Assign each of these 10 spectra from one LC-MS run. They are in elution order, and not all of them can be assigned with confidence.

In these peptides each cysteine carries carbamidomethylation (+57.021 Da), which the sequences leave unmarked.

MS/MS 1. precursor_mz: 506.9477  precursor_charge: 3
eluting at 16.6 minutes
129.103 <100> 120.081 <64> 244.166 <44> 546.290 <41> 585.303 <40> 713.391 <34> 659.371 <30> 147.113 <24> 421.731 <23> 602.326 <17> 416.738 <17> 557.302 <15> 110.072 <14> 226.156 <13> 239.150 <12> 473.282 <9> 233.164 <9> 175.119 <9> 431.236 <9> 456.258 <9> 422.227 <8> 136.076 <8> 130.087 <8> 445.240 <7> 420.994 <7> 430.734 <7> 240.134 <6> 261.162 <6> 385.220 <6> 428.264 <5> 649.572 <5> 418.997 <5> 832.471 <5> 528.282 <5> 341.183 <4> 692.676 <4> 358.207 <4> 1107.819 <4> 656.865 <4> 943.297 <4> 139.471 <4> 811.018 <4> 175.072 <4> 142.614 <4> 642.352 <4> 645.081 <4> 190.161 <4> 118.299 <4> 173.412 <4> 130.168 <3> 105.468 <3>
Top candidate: VREAEKFLTSNPK 99%
Calculated mass: 1517.8202 Da | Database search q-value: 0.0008
Identified fragments: 120.08 [F immonium], 129.10 [y1-18], 130.09 [y1-17], 147.11 [y1], 226.16 [y2-18], 233.16 [internal FL-28], 239.15 [b2-17], 244.17 [y2], 261.16 [internal FL], 341.18 [y3-17], 358.21 [y3], 385.22 [b3], 421.73 [b7-18(2+)], 422.23 [b7-17(2+)], 428.26 [a4], 430.73 [b7(2+)], 445.24 [y4], 456.26 [b4], 528.28 [y5-18], 546.29 [y5], 557.30 [a5], 585.30 [b5], 642.35 [y6-17], 659.37 [y6], 713.39 [b6]

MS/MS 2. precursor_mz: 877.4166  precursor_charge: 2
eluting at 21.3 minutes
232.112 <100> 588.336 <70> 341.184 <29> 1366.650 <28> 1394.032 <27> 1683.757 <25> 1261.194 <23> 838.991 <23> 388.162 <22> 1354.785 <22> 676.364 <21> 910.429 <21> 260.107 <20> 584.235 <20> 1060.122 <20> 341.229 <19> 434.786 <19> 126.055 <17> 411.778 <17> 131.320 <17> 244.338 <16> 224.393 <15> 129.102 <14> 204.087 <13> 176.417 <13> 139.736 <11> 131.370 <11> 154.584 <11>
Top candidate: CVQTSCVVTMPDKTK 60%; alternatively anything else 40%
Identified fragments: 129.10 [y1-18], 232.11 [a2], 260.11 [b2], 341.18 [internal PDK], 388.16 [b3], 588.34 [y5], 1366.65 [y12]

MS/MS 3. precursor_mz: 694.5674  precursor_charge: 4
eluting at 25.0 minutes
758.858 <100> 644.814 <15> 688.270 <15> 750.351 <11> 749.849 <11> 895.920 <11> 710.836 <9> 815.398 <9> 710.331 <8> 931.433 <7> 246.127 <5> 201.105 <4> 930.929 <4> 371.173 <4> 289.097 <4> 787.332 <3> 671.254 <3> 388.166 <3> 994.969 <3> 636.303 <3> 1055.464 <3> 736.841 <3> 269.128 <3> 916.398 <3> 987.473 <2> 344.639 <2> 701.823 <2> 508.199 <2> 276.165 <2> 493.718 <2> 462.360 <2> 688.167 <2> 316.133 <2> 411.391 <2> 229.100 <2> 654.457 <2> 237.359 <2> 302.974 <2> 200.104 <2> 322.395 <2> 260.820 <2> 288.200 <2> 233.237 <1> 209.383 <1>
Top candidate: CQVQDGVQACIPMSTGTCHVSGARR 90%
Calculated mass: 2774.2469 Da | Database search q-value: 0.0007
Identified fragments: 200.10 [internal QA], 201.11 [internal PM-28], 229.10 [internal PM], 289.10 [b2], 316.13 [internal PMS], 371.17 [internal CIP], 388.17 [b3], 636.30 [y12-17(2+)], 644.81 [y12(2+)], 671.25 [b6-17], 688.27 [b6], 701.82 [y13-17(2+)], 710.33 [y13(2+)], 710.84 [y13(2+)+i], 749.85 [y14-18(2+)], 750.35 [y14-17(2+)], 758.86 [y14(2+)], 787.33 [b7], 815.40 [y15(2+)], 930.93 [y17(2+)], 931.43 [y17(2+)+i], 994.97 [y18(2+)]

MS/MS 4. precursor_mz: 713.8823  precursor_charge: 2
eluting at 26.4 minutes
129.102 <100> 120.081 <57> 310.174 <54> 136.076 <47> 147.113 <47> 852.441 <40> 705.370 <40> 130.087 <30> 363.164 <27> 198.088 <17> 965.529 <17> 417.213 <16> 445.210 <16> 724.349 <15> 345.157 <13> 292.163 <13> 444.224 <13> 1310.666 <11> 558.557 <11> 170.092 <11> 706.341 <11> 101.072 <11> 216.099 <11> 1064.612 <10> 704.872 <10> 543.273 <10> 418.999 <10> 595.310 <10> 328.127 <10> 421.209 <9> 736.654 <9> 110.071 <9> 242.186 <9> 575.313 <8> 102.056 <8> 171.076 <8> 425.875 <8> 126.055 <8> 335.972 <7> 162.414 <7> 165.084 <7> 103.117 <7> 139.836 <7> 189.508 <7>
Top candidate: QSFVLKEGVEYK 99%
Calculated mass: 1425.7504 Da | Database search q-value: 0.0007
Identified fragments: 101.07 [a1], 102.06 [E immonium], 120.08 [F immonium], 129.10 [y1-18], 130.09 [y1-17], 136.08 [Y immonium], 147.11 [y1], 198.09 [b2-18], 216.10 [b2], 242.19 [internal LK], 292.16 [y2-18], 310.17 [y2], 345.16 [b3-18], 363.16 [b3], 421.21 [y3-18], 444.22 [b4-18], 445.21 [b4-17], 575.31 [b5], 595.31 [y5], 704.87 [parent-18(2+)], 705.37 [parent-17(2+)], 706.34 [y6-18], 724.35 [y6], 852.44 [y7], 965.53 [y8], 1064.61 [y9]

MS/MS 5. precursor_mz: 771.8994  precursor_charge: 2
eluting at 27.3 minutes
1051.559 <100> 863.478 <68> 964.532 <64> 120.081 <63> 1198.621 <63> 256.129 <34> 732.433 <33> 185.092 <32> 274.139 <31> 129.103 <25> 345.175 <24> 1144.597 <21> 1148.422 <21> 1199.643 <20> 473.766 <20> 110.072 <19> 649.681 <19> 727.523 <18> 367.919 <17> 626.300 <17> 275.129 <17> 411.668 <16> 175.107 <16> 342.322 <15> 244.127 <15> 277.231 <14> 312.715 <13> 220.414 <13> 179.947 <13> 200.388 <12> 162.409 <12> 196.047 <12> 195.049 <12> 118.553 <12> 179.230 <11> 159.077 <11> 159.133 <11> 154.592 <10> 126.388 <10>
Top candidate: TTAAFSTMGTALSRK 90%
Calculated mass: 1541.7872 Da | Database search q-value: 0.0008
Identified fragments: 120.08 [F immonium], 129.10 [y1-18], 159.08 [internal GT], 175.11 [a2], 185.09 [b2-18], 244.13 [internal TAA], 256.13 [b3-18], 274.14 [b3], 345.18 [b4], 473.77 [y9-18(2+)], 732.43 [y7], 863.48 [y8], 964.53 [y9], 1051.56 [y10], 1198.62 [y11]

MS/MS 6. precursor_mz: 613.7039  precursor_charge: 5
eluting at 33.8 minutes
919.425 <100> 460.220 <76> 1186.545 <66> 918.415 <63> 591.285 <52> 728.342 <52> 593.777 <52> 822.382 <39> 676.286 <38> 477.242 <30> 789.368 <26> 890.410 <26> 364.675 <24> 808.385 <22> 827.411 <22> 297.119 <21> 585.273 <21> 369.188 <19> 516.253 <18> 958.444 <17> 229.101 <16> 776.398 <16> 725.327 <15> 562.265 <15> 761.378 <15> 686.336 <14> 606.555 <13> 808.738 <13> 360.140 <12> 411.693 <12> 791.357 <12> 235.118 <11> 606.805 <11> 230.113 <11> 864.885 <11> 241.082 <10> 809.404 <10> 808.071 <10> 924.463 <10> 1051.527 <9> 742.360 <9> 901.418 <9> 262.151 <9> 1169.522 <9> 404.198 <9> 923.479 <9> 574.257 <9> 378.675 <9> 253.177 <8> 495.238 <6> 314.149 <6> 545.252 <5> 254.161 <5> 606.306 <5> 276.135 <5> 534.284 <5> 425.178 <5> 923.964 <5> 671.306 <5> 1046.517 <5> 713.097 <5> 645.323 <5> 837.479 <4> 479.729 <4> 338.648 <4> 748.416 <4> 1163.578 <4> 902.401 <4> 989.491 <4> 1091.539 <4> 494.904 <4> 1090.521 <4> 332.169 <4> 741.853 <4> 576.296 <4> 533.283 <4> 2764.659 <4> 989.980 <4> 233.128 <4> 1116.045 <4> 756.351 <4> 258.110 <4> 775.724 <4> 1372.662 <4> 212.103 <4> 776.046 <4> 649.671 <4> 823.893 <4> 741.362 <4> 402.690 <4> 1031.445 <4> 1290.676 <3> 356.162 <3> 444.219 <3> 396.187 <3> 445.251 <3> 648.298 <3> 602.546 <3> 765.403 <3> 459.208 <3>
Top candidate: VTQGQEPPHLMSLFQGKPMMVHNGGTSR 99%
Calculated mass: 3063.4841 Da | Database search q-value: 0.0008
Identified fragments: 262.15 [y2], 314.15 [internal QGQ], 356.16 [y7-17(2+)], 360.14 [internal PMM], 364.68 [y7(2+)], 396.19 [y11(3+)], 445.25 [internal LMSL], 459.21 [internal PMMV], 460.22 [y5-17], 477.24 [y5], 479.73 [y9(2+)], 545.25 [y10(2+)], 574.26 [y6-17], 576.30 [internal PPHLM], 591.29 [y6], 593.78 [y11(2+)], 686.34 [y13(2+)], 728.34 [y7], 741.36 [y14-18(2+)], 741.85 [y14-17(2+)], 775.72 [y21(3+)], 808.07 [y22(3+)], 809.40 [y8-18], 823.89 [y15(2+)], 827.41 [y8], 923.96 [y17(2+)], 924.46 [y17(2+)+i], 958.44 [y9], 1169.52 [y11-17], 1186.55 [y11]

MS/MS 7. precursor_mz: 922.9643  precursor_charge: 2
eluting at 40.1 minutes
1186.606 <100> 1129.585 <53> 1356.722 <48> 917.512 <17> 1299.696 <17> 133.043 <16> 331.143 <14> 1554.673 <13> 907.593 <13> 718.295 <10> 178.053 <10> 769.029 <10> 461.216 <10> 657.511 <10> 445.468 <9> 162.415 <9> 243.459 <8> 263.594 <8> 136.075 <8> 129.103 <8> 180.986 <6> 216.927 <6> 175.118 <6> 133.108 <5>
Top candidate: AVCSAGLGPDSEVSNIIR 90%
Calculated mass: 1843.9098 Da | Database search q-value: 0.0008
Identified fragments: 133.04 [C(cam) immonium], 175.12 [y1], 331.14 [b3], 917.51 [y8], 1129.59 [y10], 1186.61 [y11], 1299.70 [y12], 1356.72 [y13]

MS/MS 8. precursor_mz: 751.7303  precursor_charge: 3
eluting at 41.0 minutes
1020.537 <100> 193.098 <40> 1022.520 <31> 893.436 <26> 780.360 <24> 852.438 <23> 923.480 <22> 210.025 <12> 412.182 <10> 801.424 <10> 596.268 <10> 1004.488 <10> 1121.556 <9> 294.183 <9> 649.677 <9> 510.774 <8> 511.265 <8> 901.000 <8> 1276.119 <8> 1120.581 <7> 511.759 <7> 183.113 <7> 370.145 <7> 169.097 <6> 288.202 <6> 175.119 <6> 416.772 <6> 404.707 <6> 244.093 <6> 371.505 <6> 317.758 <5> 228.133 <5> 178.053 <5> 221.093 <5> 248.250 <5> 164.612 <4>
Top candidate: GYSDKTQIQVLPAGGETTLFK 90%
Calculated mass: 2252.1689 Da | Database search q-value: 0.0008
Identified fragments: 169.10 [internal PA], 193.10 [a2], 221.09 [b2], 228.13 [internal QV], 244.09 [internal GGE], 294.18 [y2], 412.18 [internal PAGGE], 510.77 [y10(2+)], 780.36 [b7], 852.44 [y8], 893.44 [b8], 923.48 [y9], 1004.49 [b9-17], 1020.54 [y10], 1120.58 [b10]

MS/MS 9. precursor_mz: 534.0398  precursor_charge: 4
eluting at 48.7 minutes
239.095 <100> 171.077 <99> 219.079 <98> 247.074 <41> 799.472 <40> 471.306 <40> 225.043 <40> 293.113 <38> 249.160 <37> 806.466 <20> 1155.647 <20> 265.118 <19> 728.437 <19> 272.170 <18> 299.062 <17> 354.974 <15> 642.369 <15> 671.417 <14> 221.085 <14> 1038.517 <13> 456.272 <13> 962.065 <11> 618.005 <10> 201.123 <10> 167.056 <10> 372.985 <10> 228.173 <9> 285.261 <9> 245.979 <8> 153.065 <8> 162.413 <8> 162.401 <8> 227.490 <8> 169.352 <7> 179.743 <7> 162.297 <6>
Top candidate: DMLYEVVKEVQAGSLAKPR 90%
Calculated mass: 2132.1300 Da | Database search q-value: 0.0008
Identified fragments: 219.08 [a2], 247.07 [b2], 272.17 [y2], 471.31 [y4], 642.37 [y12(2+)], 671.42 [y6], 728.44 [y7], 799.47 [y8], 1155.65 [y11]

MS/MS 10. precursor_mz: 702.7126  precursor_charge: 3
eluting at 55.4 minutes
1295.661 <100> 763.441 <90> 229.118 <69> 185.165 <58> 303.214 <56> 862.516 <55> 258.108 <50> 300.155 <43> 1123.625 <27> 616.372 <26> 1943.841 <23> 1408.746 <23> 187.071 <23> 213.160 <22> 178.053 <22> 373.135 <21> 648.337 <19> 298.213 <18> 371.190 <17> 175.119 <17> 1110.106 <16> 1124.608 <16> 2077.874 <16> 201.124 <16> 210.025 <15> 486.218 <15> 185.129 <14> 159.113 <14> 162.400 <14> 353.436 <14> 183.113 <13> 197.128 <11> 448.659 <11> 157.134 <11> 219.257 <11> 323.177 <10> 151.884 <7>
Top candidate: LDAGEIVIGDGGFVFALEKR 99%
Calculated mass: 2105.1157 Da | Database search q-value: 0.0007
Identified fragments: 157.13 [internal AL-28], 175.12 [y1], 185.13 [internal AL], 185.17 [internal IV-28], 187.07 [internal DA], 201.12 [a2], 213.16 [internal IV], 229.12 [b2], 258.11 [internal AGE], 300.16 [b3], 303.21 [y2], 371.19 [internal AGEI], 373.14 [internal DAGE], 486.22 [b5], 616.37 [y5], 648.34 [y12(2+)], 763.44 [y6], 862.52 [y7], 1123.63 [y10], 1295.66 [y12], 1408.75 [y13]

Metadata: This one is from Salmo salar. The study tested how diets with graded levels of black soldier fly larvae meal or paste, replacing part of the protein of a fishmeal and plant protein control diet, affect gut health, immune response and the skin mucus proteome of pre-smolt Atlantic salmon. Seven diets (two controls, three larvae meal levels, two larvae paste levels) were fed to triplicate tanks for seven weeks, and skin mucus from three fish per diet was analysed by label-free proteomics. Sample conditions: material: skin mucus; time: 7 weeks of feeding. The enzyme used for digestion was trypsin. Instrument: Q Exactive; fragmentation: HCD.